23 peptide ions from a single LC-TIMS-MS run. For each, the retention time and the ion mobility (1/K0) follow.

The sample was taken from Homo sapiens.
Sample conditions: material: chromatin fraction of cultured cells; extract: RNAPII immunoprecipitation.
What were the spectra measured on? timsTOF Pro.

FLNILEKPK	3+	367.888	23.6	0.733
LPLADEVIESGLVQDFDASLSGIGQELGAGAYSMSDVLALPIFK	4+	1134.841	43.1	1.308
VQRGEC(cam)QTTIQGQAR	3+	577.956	7.8	0.761
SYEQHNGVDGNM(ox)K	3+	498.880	5.6	0.717
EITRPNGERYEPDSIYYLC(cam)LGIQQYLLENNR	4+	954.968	42.5	0.899
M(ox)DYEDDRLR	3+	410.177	11.0	0.722
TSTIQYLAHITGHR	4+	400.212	23.8	0.704
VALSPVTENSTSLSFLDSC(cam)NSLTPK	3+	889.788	36.4	1.068
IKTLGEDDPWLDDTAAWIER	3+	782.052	37.9	0.914
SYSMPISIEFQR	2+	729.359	32.2	0.978
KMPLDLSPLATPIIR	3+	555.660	35.3	0.803
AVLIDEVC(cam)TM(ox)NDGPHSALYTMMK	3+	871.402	31.0	0.991
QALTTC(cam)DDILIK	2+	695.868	25.4	0.962
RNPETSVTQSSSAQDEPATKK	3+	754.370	7.7	0.944
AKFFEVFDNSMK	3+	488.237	29.0	0.802
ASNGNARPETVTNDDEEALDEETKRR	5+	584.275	13.9	0.837
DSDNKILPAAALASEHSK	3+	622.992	19.8	0.907
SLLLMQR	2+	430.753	24.2	0.770
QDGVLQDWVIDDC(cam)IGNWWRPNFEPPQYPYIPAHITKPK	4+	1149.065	42.4	1.027
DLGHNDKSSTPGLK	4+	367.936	8.7	0.715
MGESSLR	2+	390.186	9.0	0.741
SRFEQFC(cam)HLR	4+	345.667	15.6	0.673
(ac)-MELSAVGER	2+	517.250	28.0	0.865